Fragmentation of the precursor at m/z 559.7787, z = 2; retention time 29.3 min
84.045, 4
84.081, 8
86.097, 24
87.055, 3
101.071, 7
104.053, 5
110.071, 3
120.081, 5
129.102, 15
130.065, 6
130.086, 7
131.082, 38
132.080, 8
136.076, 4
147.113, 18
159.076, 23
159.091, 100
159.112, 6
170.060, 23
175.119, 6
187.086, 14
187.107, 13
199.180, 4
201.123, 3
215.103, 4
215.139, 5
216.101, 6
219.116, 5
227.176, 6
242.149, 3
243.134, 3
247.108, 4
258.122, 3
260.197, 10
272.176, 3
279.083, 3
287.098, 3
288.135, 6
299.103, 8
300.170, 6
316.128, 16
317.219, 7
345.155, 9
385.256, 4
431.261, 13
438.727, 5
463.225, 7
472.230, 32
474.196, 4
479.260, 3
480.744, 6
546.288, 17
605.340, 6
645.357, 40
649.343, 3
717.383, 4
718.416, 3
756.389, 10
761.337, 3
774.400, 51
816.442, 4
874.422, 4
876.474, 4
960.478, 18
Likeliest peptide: SAWEVDNGIK (99%)
Precursor mass error: +2.2 ppm
Share of listed intensity explained: 72%
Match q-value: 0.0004
Source protein: Medium-chain specific acyl-CoA dehydrogenase, mitochondrial (PSYICH_LOCUS7886, A0A9P0G9H5)
Species: Psylliodes chrysocephalus
Measured neutral mass: 1117.543 Da
Peak labels:
147.11	y1
260.20	y2
317.22	y3
431.26	y4
546.29	y5
645.36	y6
774.40	y7
960.48	y8
480.74	y8 2+
159.08	b2
345.16	b3
474.20	b4
129.10	y1-H2O
130.09	y1-NH3
756.39	y7-H2O
472.23	y8-NH3 2+
131.08	a2
187.11	internal VD-CO
215.10	internal VD
258.12	internal AW
287.10	internal DNG
288.14	internal WE-CO
316.13	internal WE
84.05	imm E-H2O
84.08	imm K-NH3
86.10	imm L/I
87.06	imm N
159.09	imm W

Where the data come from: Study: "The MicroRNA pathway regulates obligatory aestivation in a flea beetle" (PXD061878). The sample under study is from Psylliodes chrysocephalus. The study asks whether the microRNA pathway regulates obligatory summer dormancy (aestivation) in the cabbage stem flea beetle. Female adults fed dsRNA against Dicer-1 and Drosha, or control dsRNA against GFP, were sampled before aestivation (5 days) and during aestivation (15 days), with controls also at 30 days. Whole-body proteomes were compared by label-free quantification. Recorded for this sample: material: whole body, adult females (pool of 4). The digesting enzyme was trypsin. Fragmentation: HCD; instrument: Q Exactive.